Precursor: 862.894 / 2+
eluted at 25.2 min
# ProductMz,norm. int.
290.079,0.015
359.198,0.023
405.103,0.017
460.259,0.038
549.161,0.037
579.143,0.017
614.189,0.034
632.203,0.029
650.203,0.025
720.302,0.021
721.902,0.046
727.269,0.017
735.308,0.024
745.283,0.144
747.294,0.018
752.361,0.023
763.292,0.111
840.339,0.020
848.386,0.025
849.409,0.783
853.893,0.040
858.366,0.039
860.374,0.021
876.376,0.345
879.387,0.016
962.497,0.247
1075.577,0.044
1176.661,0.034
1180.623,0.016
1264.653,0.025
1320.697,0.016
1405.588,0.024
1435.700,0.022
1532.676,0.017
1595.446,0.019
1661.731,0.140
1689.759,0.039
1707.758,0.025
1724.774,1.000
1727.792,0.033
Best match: C(cam)EDGSTIIPYETPSR
Conf.: very strong, 99%
PTMs: carbamidomethylation on C1
Bond coverage: 9 of 14
Source protein: Glycerol-3-phosphate dehydrogenase (AM587_10005591, W2GX94)
Position in protein: 46-60
Measured neutral mass: 1723.773 Da
Residues whose order the peaks leave open: C1-E2, G4-S5, Y10-E11, P13-R15
Labelled peaks: 290.079 [b2], 359.198 [y3], 405.103 [b3], 460.259 [y4], 549.161 [b5], 632.203 [b6-18], 650.203 [b6], 745.283 [b7-18], 752.361 [y6], 763.292 [b7], 848.386 [a8], 849.409 [y7], 853.893 [parent-18^2+], 858.366 [b8-18], 876.376 [b8], 962.497 [y8], 1075.577 [y9], 1320.697 [y12], 1435.700 [y13], 1532.676 [b14-18], 1724.774 [parent]

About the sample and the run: The biological source of the sample is Phytophthora nicotianae. Experimental condition: material: zoospore cell body membrane fraction; time: zoospore stage; medium: V8 liquid medium, then 2% water agar for 7 days, zoospores released in water; extract: membrane-enriched (Mem-PER), SDS-PAGE gel band in-gel tryptic digest. The protease here was trypsin. Instrument of acquisition: timsTOF Pro.